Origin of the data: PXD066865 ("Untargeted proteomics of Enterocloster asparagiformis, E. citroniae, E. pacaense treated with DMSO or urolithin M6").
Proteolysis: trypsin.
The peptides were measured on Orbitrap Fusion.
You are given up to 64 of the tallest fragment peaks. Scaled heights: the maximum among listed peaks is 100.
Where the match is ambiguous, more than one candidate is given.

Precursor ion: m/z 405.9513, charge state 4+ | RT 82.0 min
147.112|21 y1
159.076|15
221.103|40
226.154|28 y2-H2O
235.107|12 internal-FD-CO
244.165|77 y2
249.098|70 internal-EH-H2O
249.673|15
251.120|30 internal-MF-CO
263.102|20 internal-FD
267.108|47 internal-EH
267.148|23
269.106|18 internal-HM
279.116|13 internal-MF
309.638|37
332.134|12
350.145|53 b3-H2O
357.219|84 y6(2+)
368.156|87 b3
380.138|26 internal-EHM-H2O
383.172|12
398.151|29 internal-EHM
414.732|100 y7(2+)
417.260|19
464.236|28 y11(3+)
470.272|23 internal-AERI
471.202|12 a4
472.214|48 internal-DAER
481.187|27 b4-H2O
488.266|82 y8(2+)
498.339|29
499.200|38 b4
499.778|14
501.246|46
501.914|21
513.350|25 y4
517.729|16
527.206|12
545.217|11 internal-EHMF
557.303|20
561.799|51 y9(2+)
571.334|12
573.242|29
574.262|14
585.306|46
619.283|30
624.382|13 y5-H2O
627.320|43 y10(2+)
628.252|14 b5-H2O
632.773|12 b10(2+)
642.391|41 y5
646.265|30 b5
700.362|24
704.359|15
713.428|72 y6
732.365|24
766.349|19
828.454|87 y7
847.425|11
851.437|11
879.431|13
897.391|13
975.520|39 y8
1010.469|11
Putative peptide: TEHMFFDAERIPK 99%
Theoretical neutral mass: 1619.7766 Da
Backbone bonds with an ion: 11 of 12
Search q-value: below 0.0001
Neutral mass: 1619.776 Da